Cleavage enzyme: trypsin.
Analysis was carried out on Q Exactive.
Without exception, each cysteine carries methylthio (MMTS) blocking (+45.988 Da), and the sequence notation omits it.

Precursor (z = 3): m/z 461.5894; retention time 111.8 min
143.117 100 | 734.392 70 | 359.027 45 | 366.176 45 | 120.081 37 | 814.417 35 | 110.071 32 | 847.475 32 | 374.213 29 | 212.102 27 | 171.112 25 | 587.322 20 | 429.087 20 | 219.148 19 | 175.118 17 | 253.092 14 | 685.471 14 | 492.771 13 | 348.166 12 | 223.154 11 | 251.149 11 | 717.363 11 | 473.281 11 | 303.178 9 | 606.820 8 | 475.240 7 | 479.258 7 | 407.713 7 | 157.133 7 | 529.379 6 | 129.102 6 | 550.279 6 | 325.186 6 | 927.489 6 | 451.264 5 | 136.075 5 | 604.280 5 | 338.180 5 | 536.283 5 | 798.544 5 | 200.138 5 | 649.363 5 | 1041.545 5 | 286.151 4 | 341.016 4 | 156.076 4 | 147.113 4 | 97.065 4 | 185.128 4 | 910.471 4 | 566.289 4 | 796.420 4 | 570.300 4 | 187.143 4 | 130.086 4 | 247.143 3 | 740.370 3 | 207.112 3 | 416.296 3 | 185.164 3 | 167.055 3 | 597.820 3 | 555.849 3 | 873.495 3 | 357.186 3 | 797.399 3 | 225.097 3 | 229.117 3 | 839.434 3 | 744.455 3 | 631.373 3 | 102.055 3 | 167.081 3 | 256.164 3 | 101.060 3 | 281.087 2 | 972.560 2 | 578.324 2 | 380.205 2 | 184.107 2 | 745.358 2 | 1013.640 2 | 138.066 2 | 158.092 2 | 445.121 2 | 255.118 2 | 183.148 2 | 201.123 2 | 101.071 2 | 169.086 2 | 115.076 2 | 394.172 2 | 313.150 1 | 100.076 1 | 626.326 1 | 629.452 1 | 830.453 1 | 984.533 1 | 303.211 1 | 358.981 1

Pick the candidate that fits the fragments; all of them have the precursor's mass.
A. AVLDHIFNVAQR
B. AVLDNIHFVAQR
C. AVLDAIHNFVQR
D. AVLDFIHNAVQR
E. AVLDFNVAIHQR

A (AVLDHIFNVAQR).

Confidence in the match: 99%
Peak identities: {"101.071": "imm Q", "110.071": "imm H", "120.081": "imm F", "143.117": "a2", "158.092": "y1-NH3", "171.112": "b2", "175.118": "y1", "201.123": "internal-LD-CO", "223.154": "internal-HI-CO", "225.097": "internal-DH-CO", "229.117": "internal-LD", "251.149": "internal-HI", "253.092": "internal-DH", "286.151": "y2-NH3", "303.178": "y2", "325.186": "b6(2+)", "357.186": "y3-NH3", "366.176": "internal-LDH", "374.213": "y3", "473.281": "y4", "479.258": "internal-LDHI", "492.771": "y8(2+)", "536.283": "b5", "550.279": "y9(2+)", "570.300": "y5-NH3", "587.322": "y5", "597.820": "y10-H2O(2+)", "606.820": "y10(2+)", "649.363": "b6", "717.363": "y6-NH3", "734.392": "y6", "830.453": "y7-NH3", "847.475": "y7", "910.471": "b8", "984.533": "y8"}